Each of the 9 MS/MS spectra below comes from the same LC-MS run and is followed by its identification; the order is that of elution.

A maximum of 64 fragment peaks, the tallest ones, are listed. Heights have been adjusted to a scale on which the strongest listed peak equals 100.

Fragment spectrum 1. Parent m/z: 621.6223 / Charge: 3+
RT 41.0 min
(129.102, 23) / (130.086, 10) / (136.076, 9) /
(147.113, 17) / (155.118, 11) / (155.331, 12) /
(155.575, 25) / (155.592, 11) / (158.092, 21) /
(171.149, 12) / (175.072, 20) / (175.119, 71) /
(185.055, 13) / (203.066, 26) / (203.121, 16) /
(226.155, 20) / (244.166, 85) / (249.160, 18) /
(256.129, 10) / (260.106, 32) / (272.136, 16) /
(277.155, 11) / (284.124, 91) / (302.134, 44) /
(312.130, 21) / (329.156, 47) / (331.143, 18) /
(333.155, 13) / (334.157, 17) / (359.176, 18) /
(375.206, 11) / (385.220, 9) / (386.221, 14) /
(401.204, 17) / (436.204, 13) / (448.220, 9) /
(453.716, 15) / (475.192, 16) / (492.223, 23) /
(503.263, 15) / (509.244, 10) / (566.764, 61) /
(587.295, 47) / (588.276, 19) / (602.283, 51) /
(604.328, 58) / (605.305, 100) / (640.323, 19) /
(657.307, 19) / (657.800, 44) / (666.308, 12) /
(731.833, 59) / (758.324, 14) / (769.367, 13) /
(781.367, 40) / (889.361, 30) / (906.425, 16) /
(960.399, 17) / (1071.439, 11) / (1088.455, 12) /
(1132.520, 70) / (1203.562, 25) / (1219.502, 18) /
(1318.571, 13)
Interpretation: DSVVMQAPEHEHGAMPK (confident)
Annotated peaks: 129.102 -> y1-H2O; 130.086 -> y1-NH3; 147.113 -> y1; 175.072 -> a2; 185.055 -> b2-H2O; 203.066 -> b2; 226.155 -> y2-H2O; 244.166 -> y2; 260.106 -> internal-MQ; 284.124 -> b3-H2O; 302.134 -> b3; 331.143 -> internal-MQA; 359.176 -> internal-VMQ; 375.206 -> y3; 401.204 -> b4; 453.716 -> y8^2; 503.263 -> y5; 566.764 -> y10^2; 602.283 -> y11^2; 640.323 -> y6; 657.307 -> y12-H2O^2; 657.800 -> y12-NH3^2; 666.308 -> y12^2; 731.833 -> y13^2; 769.367 -> y7; 781.367 -> y14^2; 906.425 -> y8; 1132.520 -> y10; 1203.562 -> y11

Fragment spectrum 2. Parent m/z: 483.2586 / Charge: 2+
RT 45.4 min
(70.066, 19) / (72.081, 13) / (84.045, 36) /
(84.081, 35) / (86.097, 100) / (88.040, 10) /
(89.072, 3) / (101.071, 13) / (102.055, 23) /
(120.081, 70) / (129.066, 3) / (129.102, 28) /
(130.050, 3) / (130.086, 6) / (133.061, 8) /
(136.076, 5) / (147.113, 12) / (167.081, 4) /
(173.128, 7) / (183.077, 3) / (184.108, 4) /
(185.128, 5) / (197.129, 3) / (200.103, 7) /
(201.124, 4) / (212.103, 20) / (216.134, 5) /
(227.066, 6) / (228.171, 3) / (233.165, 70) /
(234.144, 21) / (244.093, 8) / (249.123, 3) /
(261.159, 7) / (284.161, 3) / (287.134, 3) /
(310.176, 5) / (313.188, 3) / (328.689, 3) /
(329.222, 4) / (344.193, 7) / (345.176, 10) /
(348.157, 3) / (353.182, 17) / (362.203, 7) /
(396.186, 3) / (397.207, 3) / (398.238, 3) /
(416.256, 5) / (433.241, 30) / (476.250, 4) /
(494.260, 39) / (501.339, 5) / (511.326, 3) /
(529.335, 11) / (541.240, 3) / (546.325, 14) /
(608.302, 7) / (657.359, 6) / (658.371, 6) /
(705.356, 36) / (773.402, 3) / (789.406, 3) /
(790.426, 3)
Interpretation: FIPNPSYK (confident)
Annotated peaks: 70.066 -> immonium P; 84.081 -> immonium K-NH3; 86.097 -> immonium L/I; 120.081 -> immonium F; 129.102 -> y1-H2O; 130.086 -> y1-NH3; 136.076 -> immonium Y; 147.113 -> y1; 184.108 -> internal-PN-CO; 212.103 -> internal-PN; 233.165 -> a2; 261.159 -> b2; 310.176 -> y2; 348.157 -> internal-PSY; 353.182 -> y6^2; 396.186 -> internal-PNPS; 397.207 -> y3; 476.250 -> y4-H2O; 494.260 -> y4; 608.302 -> y5; 705.356 -> y6

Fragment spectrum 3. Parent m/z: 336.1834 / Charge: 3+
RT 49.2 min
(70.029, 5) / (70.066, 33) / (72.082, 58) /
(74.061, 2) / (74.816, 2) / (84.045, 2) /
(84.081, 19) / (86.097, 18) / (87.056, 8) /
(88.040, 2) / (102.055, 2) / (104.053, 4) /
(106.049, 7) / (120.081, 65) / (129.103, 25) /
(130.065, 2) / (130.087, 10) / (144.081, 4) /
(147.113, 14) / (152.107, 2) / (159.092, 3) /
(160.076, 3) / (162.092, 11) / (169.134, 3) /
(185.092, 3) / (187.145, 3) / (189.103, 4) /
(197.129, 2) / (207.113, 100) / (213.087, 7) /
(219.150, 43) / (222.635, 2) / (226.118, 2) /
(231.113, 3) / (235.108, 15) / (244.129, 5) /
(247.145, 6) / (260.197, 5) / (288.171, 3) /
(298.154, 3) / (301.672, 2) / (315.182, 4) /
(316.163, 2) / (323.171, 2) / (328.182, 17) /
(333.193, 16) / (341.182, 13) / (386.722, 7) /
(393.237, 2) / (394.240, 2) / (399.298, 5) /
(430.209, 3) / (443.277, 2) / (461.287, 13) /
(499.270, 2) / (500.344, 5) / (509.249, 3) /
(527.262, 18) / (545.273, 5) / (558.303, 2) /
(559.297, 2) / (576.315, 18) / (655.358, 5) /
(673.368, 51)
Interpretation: SFVPDKWK (confident)
Annotated peaks: 70.066 -> immonium P; 72.082 -> immonium V; 74.061 -> y1^2; 84.081 -> immonium K-NH3; 88.040 -> immonium D; 120.081 -> immonium F; 129.103 -> y1-H2O; 130.087 -> y1-NH3; 147.113 -> y1; 159.092 -> immonium W; 169.134 -> internal-VP-CO; 185.092 -> internal-PD-CO; 197.129 -> internal-VP; 207.113 -> a2; 213.087 -> internal-PD; 219.150 -> internal-FV-CO; 222.635 -> y3-NH3^2; 235.108 -> b2; 244.129 -> internal-DK; 247.145 -> internal-FV; 315.182 -> y2-H2O; 316.163 -> b3-H2O; 328.182 -> y5-H2O^2; 333.193 -> y2; 341.182 -> internal-PDK; 386.722 -> y6^2; 430.209 -> internal-DKW; 443.277 -> y3-H2O; 461.287 -> y3; 527.262 -> internal-PDKW; 558.303 -> y4-H2O; 576.315 -> y4; 655.358 -> y5-H2O; 673.368 -> y5

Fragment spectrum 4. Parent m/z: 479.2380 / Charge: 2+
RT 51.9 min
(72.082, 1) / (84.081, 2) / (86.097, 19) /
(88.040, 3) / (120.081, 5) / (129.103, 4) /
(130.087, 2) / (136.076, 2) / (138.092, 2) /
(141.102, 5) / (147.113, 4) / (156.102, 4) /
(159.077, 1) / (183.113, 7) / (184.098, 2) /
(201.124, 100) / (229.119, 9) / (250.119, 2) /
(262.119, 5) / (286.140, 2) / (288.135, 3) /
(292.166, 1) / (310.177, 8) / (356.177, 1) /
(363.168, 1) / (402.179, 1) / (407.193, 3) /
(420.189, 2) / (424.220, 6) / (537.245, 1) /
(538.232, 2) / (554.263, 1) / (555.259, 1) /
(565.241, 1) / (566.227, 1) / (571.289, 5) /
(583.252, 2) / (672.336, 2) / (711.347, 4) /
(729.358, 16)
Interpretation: DLGTFNYK (confident)
Annotated peaks: 84.081 -> immonium K-NH3; 86.097 -> immonium L/I; 88.040 -> a1; 120.081 -> immonium F; 129.103 -> y1-H2O; 130.087 -> y1-NH3; 136.076 -> immonium Y; 147.113 -> y1; 159.077 -> internal-GT; 201.124 -> a2; 229.119 -> b2; 262.119 -> internal-FN; 286.140 -> b3; 292.166 -> y2-H2O; 310.177 -> y2; 356.177 -> y6-H2O^2; 363.168 -> internal-TFN; 407.193 -> y3-NH3; 420.189 -> internal-GTFN; 424.220 -> y3; 554.263 -> y4-NH3; 571.289 -> y4; 672.336 -> y5; 711.347 -> y6-H2O; 729.358 -> y6

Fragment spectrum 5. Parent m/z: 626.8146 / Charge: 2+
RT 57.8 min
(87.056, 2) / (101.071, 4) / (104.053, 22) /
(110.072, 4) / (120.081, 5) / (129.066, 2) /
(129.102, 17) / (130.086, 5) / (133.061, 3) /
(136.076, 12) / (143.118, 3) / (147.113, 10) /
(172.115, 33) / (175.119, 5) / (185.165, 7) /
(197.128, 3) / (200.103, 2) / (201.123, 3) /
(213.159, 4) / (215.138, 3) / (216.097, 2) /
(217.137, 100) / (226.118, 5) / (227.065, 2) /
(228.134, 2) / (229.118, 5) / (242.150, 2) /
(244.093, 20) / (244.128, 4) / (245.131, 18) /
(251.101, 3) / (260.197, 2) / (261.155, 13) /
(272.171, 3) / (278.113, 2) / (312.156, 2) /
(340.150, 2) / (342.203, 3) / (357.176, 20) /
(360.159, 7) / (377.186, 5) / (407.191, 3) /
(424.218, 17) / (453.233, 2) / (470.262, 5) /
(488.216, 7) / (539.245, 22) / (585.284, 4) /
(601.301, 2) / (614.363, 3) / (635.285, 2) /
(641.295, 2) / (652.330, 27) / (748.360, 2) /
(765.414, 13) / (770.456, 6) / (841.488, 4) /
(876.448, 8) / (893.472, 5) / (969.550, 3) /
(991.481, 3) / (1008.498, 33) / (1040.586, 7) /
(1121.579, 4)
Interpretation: MIDQIIDYNK (confident)
Annotated peaks: 87.056 -> immonium N; 101.071 -> immonium Q; 104.053 -> immonium M; 129.102 -> y1-H2O; 130.086 -> y1-NH3; 136.076 -> immonium Y; 147.113 -> y1; 201.123 -> internal-ID-CO; 216.097 -> internal-DQ-CO; 217.137 -> a2; 229.118 -> internal-ID; 242.150 -> internal-QI; 244.093 -> internal-DQ; 244.128 -> y2-NH3; 245.131 -> b2; 261.155 -> y2; 278.113 -> internal-YN; 342.203 -> internal-IID; 357.176 -> internal-IDQ; 360.159 -> b3; 407.191 -> y3-NH3; 424.218 -> y3; 470.262 -> internal-IDQI; 488.216 -> b4; 539.245 -> y4; 601.301 -> b5; 652.330 -> y5; 765.414 -> y6; 876.448 -> y7-NH3; 893.472 -> y7; 991.481 -> y8-NH3; 1008.498 -> y8; 1121.579 -> y9

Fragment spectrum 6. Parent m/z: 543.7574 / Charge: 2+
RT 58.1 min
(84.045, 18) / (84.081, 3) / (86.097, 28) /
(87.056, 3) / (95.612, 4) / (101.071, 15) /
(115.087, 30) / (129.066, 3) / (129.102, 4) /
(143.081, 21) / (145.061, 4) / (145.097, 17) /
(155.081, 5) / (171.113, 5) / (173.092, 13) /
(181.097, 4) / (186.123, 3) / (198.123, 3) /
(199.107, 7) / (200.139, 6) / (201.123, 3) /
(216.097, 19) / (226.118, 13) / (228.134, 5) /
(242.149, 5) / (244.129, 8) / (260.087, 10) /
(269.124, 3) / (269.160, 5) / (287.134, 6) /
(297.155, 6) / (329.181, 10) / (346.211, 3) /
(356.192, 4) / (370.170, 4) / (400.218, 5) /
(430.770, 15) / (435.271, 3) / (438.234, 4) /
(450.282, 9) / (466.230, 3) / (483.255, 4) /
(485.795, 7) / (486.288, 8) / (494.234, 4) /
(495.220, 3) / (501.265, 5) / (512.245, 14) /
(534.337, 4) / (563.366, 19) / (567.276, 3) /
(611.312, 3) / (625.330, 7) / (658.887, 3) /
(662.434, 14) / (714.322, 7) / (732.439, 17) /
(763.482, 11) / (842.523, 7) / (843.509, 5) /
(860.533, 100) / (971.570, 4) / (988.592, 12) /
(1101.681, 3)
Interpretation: SGDIFEGSFK (fairly confident)
Annotated peaks: 84.045 -> immonium E-H2O; 84.081 -> immonium K-NH3; 86.097 -> immonium L/I; 129.102 -> y1-H2O; 145.061 -> b2; 260.087 -> b3; 438.234 -> y4; 567.276 -> y5

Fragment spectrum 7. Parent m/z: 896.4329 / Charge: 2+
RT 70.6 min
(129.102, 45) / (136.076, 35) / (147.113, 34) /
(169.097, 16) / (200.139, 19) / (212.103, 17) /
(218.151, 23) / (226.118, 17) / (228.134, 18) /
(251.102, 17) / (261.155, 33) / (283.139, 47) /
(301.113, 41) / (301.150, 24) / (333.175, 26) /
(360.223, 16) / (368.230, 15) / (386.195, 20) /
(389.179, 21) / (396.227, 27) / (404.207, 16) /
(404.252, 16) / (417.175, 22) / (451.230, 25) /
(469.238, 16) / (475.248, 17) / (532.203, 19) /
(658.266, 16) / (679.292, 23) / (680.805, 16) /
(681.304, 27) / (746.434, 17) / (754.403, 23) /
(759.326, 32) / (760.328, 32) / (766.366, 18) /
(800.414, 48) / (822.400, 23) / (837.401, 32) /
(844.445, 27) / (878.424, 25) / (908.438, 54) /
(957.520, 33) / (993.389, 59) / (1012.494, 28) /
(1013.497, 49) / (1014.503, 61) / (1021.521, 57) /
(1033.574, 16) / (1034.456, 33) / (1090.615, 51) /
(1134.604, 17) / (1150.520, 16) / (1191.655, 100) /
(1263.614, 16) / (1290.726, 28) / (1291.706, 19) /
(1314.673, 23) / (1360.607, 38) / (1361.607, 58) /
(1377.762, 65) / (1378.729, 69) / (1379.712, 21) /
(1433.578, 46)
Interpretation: ADNIDEIIAAM[Oxidation]TLEEK (fairly confident)
Annotated peaks: 129.102 -> y1-H2O; 147.113 -> y1; 301.113 -> b3; 658.266 -> b6; 766.366 -> y6; 837.401 -> y7; 844.445 -> y8-CH4SO; 908.438 -> y8; 957.520 -> y9-CH4SO; 1021.521 -> y9; 1134.604 -> y10; 1314.673 -> y12-CH4SO

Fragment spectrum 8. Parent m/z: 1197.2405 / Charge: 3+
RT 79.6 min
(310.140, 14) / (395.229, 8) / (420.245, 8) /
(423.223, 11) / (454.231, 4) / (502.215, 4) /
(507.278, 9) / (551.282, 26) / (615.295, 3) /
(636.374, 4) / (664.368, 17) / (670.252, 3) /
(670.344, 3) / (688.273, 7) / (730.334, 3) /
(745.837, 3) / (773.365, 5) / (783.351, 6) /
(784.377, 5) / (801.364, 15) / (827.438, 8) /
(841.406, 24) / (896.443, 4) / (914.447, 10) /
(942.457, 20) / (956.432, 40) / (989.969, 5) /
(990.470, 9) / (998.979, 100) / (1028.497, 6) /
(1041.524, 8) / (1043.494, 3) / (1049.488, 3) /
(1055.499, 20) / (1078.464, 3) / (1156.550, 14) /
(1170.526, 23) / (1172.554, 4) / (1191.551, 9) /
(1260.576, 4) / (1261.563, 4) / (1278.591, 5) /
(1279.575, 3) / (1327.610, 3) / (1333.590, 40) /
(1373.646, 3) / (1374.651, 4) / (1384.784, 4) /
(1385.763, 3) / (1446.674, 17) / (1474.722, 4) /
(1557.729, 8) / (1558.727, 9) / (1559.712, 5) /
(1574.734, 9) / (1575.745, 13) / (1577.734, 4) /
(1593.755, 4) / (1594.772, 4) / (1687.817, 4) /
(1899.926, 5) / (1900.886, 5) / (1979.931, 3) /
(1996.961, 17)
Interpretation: LADSDEGLINYSLTTPPDIQIYDVDGNYSSVSK (confident)
Annotated peaks: 310.140 -> internal-PPD; 420.245 -> y4; 423.223 -> internal-PPDI; 454.231 -> internal-PDIQ; 502.215 -> b5; 507.278 -> y5; 551.282 -> internal-PPDIQ; 664.368 -> internal-PPDIQI; 670.344 -> y6; 688.273 -> b7; 773.365 -> a8; 783.351 -> b8-H2O; 784.377 -> y7; 801.364 -> b8; 841.406 -> y8; 896.443 -> b9-H2O; 914.447 -> b9; 956.432 -> y9; 989.969 -> y18-H2O^2; 990.470 -> y18-NH3^2; 998.979 -> y18^2; 1028.497 -> b10; 1055.499 -> y10; 1170.526 -> y11; 1191.551 -> b11; 1260.576 -> b12-H2O; 1261.563 -> b12-NH3; 1278.591 -> b12; 1333.590 -> y12; 1373.646 -> b13-H2O; 1374.651 -> b13-NH3; 1446.674 -> y13; 1574.734 -> y14; 1575.745 -> b15-H2O; 1593.755 -> b15; 1687.817 -> y15; 1979.931 -> y18-NH3; 1996.961 -> y18

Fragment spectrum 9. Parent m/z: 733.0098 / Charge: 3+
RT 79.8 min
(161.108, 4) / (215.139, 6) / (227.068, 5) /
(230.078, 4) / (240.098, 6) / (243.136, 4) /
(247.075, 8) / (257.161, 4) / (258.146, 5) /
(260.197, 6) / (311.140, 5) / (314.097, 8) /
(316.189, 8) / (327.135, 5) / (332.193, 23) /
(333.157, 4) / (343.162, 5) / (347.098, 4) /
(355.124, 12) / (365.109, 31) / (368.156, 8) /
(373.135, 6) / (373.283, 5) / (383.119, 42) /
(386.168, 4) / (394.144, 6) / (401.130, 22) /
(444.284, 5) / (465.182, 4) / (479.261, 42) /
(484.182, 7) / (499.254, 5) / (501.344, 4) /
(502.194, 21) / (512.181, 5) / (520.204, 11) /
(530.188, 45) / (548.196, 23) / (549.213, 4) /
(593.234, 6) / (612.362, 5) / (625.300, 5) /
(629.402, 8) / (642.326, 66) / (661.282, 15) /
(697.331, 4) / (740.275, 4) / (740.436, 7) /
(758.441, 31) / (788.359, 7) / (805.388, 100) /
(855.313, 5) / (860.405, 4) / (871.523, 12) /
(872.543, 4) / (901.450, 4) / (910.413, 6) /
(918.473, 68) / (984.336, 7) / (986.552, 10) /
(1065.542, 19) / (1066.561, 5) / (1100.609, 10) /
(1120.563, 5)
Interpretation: MDFAQM[Oxidation]DELNDIEQQLIK (confident)
Annotated peaks: 247.075 -> b2; 260.197 -> y2; 373.283 -> y3; 394.144 -> b3; 465.182 -> b4; 501.344 -> y4; 593.234 -> b5; 612.362 -> y5-NH3; 629.402 -> y5; 740.275 -> b6; 740.436 -> y6-H2O; 758.441 -> y6; 855.313 -> b7; 871.523 -> y7; 984.336 -> b8; 986.552 -> y8; 1100.609 -> y9

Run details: Sample: Segatella baroniae B14. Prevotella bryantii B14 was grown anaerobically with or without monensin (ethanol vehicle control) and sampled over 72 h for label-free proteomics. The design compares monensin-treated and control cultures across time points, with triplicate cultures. Conditions of this sample: strain: B14; material: cells; medium: M2-B. Peptides were produced with trypsin as the protease. Acquired on Q Exactive HF with HCD.